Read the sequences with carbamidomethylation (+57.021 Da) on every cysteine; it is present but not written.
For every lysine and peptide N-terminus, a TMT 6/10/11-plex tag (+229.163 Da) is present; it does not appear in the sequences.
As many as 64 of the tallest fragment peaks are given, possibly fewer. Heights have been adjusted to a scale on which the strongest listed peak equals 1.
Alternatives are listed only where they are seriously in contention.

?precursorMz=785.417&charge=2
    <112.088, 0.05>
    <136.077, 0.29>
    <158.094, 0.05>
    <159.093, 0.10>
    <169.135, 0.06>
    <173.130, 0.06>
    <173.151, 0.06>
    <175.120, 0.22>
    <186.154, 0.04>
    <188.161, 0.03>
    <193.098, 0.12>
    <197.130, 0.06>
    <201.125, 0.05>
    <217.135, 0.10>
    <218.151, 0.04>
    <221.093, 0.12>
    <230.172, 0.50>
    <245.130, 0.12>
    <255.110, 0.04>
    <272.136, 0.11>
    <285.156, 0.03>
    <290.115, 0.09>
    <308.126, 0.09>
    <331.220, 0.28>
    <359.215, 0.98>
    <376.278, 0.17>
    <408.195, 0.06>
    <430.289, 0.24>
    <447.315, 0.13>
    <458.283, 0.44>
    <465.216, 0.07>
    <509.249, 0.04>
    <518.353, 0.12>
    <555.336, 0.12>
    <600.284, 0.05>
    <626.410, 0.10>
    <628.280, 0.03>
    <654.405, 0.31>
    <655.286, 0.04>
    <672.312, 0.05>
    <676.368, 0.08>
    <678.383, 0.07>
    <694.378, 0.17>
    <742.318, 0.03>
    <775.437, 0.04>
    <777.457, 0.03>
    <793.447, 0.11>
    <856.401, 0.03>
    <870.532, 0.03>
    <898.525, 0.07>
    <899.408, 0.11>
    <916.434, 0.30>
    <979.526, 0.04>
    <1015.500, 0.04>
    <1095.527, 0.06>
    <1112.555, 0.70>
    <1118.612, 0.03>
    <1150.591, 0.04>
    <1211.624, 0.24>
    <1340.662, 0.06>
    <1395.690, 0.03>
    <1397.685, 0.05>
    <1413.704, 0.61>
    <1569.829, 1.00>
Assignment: EVPVPFYGYNR
Probability correct: 0.99
Modifications: only the fixed ones
Formula: C72[13C]4H109N16[15N]O19
Intensity explained: 74%
Cleavages seen: 8 of 10
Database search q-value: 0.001
Protein's organism: Cupriavidus necator
Order not shown by the fragments: P5-F6, Y9-N10
Assigned peaks: {"immonium R-NH3": 112.088, "immonium Y": 136.077, "y1-NH3": 158.094, "internal-VP-CO": 169.135, "y1": 175.120, "internal-YG-CO": 193.098, "internal-VP": 197.130, "internal-PF-CO": 217.135, "internal-YG": 221.093, "whole tag": 230.172, "internal-PF": 245.130, "y2-NH3": 272.136, "a1": 331.220, "b1": 359.215, "internal-PFY": 408.195, "a2": 430.289, "b2": 458.283, "internal-PFYG": 465.216, "y4": 509.249, "b3": 555.336, "a4": 626.410, "internal-PFYGY": 628.280, "b4": 654.405, "y5-NH3": 655.286, "y5": 672.312, "internal-PFYGYN": 742.318, "a6": 870.532, "b6": 898.525, "y7-NH3": 899.408, "y7": 916.434, "y8": 1015.500, "y9-NH3": 1095.527, "y9": 1112.555, "b8": 1118.612, "y10": 1211.624, "precursor": 1569.829}

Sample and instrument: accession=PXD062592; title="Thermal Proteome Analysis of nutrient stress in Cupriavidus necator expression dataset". This sample is of Cupriavidus necator H16 origin. Experimental condition: strain: H16; material: cells. Enzyme: trypsin. MS used: Q Exactive. Peaks come from MaxQuant's processed lists, in which most multiply charged fragments are given as 1+.